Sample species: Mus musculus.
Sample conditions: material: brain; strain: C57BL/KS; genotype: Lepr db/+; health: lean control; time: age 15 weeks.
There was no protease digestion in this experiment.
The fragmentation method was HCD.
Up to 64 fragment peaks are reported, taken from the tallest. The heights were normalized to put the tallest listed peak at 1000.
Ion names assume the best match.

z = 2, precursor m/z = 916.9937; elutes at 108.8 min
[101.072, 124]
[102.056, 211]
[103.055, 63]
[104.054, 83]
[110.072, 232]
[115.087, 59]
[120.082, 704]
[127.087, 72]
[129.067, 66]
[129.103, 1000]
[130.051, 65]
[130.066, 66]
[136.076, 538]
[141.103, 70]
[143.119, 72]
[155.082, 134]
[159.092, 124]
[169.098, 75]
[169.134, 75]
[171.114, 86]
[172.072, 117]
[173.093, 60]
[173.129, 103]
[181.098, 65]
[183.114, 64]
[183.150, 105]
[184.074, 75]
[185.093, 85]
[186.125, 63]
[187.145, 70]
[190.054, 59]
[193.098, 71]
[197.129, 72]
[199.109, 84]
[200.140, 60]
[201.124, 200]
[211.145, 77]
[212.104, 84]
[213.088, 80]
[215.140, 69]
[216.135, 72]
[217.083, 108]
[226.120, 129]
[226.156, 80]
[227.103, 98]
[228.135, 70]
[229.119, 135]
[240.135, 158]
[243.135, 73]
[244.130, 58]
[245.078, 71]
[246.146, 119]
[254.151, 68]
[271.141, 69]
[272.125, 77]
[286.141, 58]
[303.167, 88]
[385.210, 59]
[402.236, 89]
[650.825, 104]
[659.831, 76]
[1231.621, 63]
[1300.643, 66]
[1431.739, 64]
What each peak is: y2 at 246.146, y3 at 303.167, y4 at 402.236, b2 at 216.135, b13 at 1231.621, b14++ at 659.831, b15 at 1431.739, y2-H2O at 228.135, y2-NH3 at 229.119, y3-NH3 at 286.141, y4-NH3 at 385.210, b2-NH3 at 199.109, b14-H2O at 1300.643, b14-H2O++ at 650.825
Sequence: SKGLGSDLDSSLASLVGNL
Assignment confidence: fairly confident, 90%
Elemental formula: C77H133N21O30
Monoisotopic mass: 1831.9527 Da
Mass error: +11.0 ppm
Explained intensity: 15%
Cleavages seen: 6 of 18
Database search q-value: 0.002
Measured neutral mass: 1831.973 Da
Stretches of unproven order: S1-K2, G3-A13, N18-L19